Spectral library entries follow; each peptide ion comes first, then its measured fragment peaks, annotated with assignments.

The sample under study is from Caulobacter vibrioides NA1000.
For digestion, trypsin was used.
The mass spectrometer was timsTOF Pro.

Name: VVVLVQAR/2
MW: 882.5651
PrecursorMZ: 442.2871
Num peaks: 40
241.117 2
253.187 2
285.181 3
298.208 4 b3
312.227 1 int. VVL
316.170 2
320.845 2
322.139 1
326.133 2
339.175 2
339.196 1
340.157 3
354.153 4
358.183 2
374.217 3 y3
377.162 2
411.295 2 b4
420.194 3
440.181 1
456.255 2 y4-NH3
457.263 2
466.325 2
471.225 2
473.280 35 y4
493.305 2
509.223 1
511.324 3
569.322 2
570.336 3
574.749 2
586.334 2
586.367 64 y5
595.316 2
614.261 1
668.409 6 y6-NH3
685.398 2
685.432 100 y6
686.411 2
732.381 2
784.499 22 y7
Reliability: 99%

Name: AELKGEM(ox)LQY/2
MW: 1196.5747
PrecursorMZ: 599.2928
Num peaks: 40
201.092 7
310.143 7 y2
379.208 8
388.189 9 b7++
388.696 7
398.737 7
399.234 7
419.195 8
423.230 8 y3
430.730 17
445.231 18
447.194 14 int. GEM(ox)L
470.231 7
495.259 10
508.757 7 b9++
509.246 7
557.268 8
567.798 7
575.273 26
592.308 9
628.328 19 b6
686.310 7
701.388 14
704.338 10
705.386 8
711.360 10
756.334 8 y6
775.359 100 b7
816.427 29
819.421 7
824.441 12
830.484 12
860.484 8
870.436 10 b8-H2O
884.415 9 y7
888.443 65 b8
905.474 18
980.461 11 y8-NH3
1016.512 14 b9
1017.496 16
Reliability: 99%